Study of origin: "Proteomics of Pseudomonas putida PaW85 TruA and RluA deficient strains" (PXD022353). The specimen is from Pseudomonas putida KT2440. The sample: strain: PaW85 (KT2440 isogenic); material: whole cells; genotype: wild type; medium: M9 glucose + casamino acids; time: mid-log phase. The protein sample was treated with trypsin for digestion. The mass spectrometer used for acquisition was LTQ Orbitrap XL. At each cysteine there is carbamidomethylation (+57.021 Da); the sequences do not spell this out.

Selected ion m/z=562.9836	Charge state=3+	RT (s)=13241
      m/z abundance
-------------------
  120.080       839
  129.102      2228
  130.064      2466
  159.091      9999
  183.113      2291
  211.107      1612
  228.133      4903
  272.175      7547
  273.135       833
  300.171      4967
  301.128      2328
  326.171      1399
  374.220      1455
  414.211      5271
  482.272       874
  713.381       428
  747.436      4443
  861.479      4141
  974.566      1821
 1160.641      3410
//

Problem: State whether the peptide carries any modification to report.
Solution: None.

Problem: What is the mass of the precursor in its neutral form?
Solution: Multiplying (m/z − 1.00728) by 3 gives a neutral mass of 1685.929 Da.

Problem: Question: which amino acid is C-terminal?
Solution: It is lysine (K).

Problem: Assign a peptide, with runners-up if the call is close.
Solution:
  INWLWINPEVFKK | near certain, 99%

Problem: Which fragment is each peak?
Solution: 159.091 -> immonium W, 272.175 -> int. WL-CO, 414.211 -> b3, 300.171 -> int. WL, 228.133 -> b2, 747.436 -> y6, 861.479 -> y7, 1160.641 -> y9, 301.128 -> int. NW, 129.102 -> y1-H2O, 974.566 -> y8, 211.107 -> b2-NH3, 374.220 -> y6++, 326.171 -> int. PEV, 120.080 -> immonium F, 273.135 -> int. NW-CO

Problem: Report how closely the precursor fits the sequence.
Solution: A theoretical m/z of 562.9837 puts the error at -0.2 ppm.

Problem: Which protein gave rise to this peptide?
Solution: Mannose/glucose ABC transporter, glucose-binding periplasmic protein (gtsA, Q88P38), residues 147 to 159.

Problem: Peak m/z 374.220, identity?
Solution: The m/z 374.220 peak is y6++, meaning the last 6 residues (PEVFKK), charge 2+.